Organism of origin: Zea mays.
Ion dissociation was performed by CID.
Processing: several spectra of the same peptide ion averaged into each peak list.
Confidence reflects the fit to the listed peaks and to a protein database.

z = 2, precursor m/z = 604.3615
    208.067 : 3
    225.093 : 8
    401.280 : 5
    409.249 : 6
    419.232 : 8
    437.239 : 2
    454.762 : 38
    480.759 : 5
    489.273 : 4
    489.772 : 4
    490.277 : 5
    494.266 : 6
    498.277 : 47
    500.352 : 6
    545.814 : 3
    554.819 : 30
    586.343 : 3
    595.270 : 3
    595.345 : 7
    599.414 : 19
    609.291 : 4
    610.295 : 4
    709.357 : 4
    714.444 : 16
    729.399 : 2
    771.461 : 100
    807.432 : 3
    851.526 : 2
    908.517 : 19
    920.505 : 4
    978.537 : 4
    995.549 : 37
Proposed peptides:
* VLSHGDVVLIR	near certain, 99%
Theoretical neutral mass: 1206.7085 Da
Order not shown by the fragments: I10-R11
Peak labels:
  401.280 y(3) +LIR
  500.352 y(4) +V
  599.414 y(5) +V
  714.444 y(6) +D
  771.461 y(7) +G
  908.517 y(8) +H
  454.762 y(8)(2+)
  995.549 y(9) +S
  498.277 y(9)(2+)
  554.819 y(10)(2+) +L
  437.239 b(4)
  494.266 b(5) +G
  609.291 b(6) +D
  807.432 b(8) +VV
  920.505 b(9) +L
  489.273 y(9)-H2O(2+)
  545.814 y(10)-H2O(2+)
  419.232 b(4)-H2O
  409.249 a(4)
  595.345 prec-H2O(2+)
  225.093 int. SH
  489.772 y(9)-H2O(2+)+i
  490.277 y(9)-H2O(2+)+2i